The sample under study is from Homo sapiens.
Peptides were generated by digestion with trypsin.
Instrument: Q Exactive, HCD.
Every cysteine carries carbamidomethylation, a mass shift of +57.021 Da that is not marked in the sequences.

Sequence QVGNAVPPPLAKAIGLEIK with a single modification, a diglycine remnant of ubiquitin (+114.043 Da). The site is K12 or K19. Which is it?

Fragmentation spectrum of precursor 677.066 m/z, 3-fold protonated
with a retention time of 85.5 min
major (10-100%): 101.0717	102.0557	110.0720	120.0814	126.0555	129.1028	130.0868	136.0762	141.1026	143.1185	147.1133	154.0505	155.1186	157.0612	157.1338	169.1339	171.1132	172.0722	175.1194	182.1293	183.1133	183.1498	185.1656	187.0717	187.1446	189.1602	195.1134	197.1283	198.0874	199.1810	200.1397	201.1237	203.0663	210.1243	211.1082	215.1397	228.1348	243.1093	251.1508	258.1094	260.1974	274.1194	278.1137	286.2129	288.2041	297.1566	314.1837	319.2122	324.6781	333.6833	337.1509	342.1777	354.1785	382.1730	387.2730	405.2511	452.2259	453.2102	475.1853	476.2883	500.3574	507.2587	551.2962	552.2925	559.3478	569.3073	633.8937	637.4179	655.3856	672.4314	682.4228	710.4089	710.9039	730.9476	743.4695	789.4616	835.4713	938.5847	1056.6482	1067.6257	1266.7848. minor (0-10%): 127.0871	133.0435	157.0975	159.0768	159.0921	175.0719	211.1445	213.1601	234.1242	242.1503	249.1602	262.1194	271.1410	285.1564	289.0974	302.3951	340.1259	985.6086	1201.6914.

It is K12, and not K19, that fits y1 at 147.1133, y2 at 260.1974 and y5 at 559.3478. The modification is located at K12, i.e. QVGNAVPPPLAK[GG]AIGLEIK.

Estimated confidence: 0.99
Annotated peaks:
y1: 147.1133
y2: 260.1974
y5: 559.3478
y6: 672.4314
y7: 743.4695
y8: 985.6086
y9: 1056.6482
y11: 1266.7848
y11++: 633.8937
y12++: 682.4228
y13++: 730.9476
b2: 228.1348
b3: 285.1564
b6: 569.3073
y1-H2O: 129.1028
y1-NH3: 130.0868
b2-H2O: 210.1243
b2-NH3: 211.1082
b4-NH3: 382.1730
b5-H2O: 452.2259
b5-NH3: 453.2102
b6-H2O: 551.2962
a1: 101.0717
a2: 200.1397
internal AIG: 242.1503
internal GNA: 243.1093
internal VGN: 271.1410
internal VGNA: 342.1777
internal PPPL: 405.2511
internal PPPLA: 476.2883
imm E: 102.0557